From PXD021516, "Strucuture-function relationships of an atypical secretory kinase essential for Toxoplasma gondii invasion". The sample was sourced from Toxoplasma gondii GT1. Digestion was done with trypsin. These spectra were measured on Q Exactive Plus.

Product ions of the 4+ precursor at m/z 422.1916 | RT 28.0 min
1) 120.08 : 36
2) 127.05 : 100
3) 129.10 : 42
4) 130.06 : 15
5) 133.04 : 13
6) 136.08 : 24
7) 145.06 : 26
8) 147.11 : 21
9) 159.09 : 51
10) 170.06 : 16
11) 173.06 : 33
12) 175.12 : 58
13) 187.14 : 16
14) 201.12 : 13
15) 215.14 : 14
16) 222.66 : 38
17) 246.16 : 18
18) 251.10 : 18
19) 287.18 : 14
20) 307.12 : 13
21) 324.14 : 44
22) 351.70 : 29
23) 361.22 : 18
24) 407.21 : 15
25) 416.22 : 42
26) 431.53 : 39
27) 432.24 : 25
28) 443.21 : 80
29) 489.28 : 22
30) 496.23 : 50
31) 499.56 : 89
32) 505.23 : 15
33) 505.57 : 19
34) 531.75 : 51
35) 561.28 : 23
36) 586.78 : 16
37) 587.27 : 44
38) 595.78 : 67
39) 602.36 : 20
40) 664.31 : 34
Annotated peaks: y1 +R 175.12, y3^2 +LR 222.66, y4^2 +E 287.18, y5^2 +E 351.70, y6^2 +E 416.22, y7^2 +C(cam) 496.23, y8^2 +A 531.75, y9^2 +Q 595.78, y10^2 +H 664.31, y10^3 443.21, y11^3 +W 505.23, b2 +GD 173.06, y6-H2O^2 407.21, y9-H2O^2 586.78, y9-NH3^2 587.27, a2 145.06, int(WH) 324.14, imm(C(cam)) 133.04, imm(W) 159.09, y11^3 M+1 505.57
Best match: GDWHQAC(cam)EEELRR, near certain
Mods: carbamidomethylation on C7 | Chemical formula: C69H104N24O24S | Monoisotopic mass: 1684.7376 Da | Intensity explained: 56% | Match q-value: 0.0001 | Taxon: Toxoplasma gondii | Order not shown by the fragments: G1-D2, L11-R12